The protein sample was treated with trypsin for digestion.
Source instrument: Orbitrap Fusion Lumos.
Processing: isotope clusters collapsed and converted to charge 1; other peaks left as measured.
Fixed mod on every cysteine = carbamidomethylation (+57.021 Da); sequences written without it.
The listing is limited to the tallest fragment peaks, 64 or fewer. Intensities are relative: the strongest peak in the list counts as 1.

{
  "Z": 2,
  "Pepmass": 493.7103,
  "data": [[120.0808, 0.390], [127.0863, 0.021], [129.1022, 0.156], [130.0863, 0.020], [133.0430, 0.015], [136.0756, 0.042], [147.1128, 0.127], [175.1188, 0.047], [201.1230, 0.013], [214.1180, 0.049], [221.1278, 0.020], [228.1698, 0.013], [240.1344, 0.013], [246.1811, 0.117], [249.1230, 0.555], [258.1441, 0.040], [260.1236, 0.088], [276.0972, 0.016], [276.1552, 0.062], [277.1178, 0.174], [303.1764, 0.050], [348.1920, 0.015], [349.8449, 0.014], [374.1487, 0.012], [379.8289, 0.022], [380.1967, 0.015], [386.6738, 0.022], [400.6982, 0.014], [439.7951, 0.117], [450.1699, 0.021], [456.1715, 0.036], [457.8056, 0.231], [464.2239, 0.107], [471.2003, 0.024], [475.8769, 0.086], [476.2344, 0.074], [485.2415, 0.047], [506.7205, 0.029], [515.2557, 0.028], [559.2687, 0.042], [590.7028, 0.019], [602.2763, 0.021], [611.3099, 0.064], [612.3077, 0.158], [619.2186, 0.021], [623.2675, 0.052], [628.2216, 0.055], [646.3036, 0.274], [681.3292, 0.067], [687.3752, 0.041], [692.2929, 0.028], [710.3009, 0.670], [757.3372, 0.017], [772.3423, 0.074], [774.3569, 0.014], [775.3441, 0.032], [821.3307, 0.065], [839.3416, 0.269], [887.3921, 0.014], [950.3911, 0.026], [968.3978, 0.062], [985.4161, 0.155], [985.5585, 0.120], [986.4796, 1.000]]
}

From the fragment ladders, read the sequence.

Precursor record: m/z 493.7103 | charge 2+ | neutral mass 985.406 Da.

For the y series, read from the C-terminus and start from water plus a proton (19.018):
y1 147.1128: +128.0950 = K
y2 276.1552: +129.0424 = E
y4 476.2344: +200.0792 = possibly A + E
y5 623.2675: +147.0331 = M(+15.99)
y6 710.3009: +87.0334 = S
y7 839.3416: +129.0407 = E
Delta mass, final y ion to intact peptide (MH+): 147.07 = F

These singly charged ions give only part of the sequence: FESM[Oxidation][200.0792]EK.

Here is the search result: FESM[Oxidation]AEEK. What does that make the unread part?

200.0792: AE, 200.080 by calculation
Whole peptide: calculated 985.406 Da, measured 985.406.

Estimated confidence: 99%
Matched peaks: 147.1128 [y1], 276.1552 [y2], 476.2344 [y4], 623.2675 [y5], 710.3009 [y6], 839.3416 [y7], 277.1178 [b2], 129.1022 [y1-H2O], 130.0863 [y1-NH3], 258.1441 [y2-H2O], 559.2687 [y5-CH4SO], 646.3036 [y6-CH4SO], 692.2929 [y6-H2O], 775.3441 [y7-CH4SO], 821.3307 [y7-H2O], 249.1230 [a2], 120.0808 [immonium F]